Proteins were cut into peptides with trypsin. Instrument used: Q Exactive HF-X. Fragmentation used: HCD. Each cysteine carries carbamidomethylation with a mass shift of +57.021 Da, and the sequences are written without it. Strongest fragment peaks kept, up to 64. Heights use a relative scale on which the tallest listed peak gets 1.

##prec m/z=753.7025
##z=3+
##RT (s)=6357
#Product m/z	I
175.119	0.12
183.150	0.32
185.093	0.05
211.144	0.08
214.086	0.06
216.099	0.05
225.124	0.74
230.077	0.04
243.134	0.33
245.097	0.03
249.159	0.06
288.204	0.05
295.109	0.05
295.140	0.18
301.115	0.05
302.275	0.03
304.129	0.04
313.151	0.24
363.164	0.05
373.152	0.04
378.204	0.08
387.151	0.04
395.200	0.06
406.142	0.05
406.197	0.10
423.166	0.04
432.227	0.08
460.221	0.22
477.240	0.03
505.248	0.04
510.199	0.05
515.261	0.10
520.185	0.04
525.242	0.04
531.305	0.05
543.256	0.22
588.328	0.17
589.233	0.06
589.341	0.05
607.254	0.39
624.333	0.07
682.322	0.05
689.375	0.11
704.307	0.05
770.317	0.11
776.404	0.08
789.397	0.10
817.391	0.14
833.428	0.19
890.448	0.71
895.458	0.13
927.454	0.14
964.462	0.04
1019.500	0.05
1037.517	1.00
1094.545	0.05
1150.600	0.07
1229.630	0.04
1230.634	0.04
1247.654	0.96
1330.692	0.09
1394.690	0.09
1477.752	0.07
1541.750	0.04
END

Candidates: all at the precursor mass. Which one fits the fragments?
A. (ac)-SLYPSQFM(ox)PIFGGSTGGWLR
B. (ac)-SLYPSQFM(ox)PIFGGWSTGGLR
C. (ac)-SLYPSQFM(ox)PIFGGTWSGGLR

Answer: A
In terms of matched b and y ions, the counts are 17 for A, 14 for B and 14 for C.

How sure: 99%
Matched peaks: 175.119 -> y_1, 183.150 -> internal-PI-CO, 185.093 -> internal-PS, 211.144 -> internal-PI, 216.099 -> internal-SQ, 225.124 -> b_2-H2O, 243.134 -> b_2, 245.097 -> internal-M(ox)P, 288.204 -> y_2, 295.109 -> internal-FM(ox), 295.140 -> internal-PSQ-H2O, 313.151 -> internal-PSQ, 363.164 -> internal-SQF, 378.204 -> a_3, 406.197 -> b_3, 460.221 -> internal-PSQF, 505.248 -> internal-FM(ox)PI, 510.199 -> internal-SQFM(ox), 531.305 -> y_4, 588.328 -> y_5, 607.254 -> internal-PSQFM(ox), 624.333 -> y_12²⁺, 689.375 -> y_6, 704.307 -> internal-PSQFM(ox)P, 776.404 -> y_7, 833.428 -> y_8, 890.448 -> y_9, 895.458 -> y_17-CH4SO²⁺, 927.454 -> y_17²⁺, 1019.500 -> y_10-H2O, 1037.517 -> y_10, 1150.600 -> y_11, 1230.634 -> y_12-NH3, 1247.654 -> y_12, 1330.692 -> y_13-CH4SO, 1394.690 -> y_13, 1477.752 -> y_14-CH4SO, 1541.750 -> y_14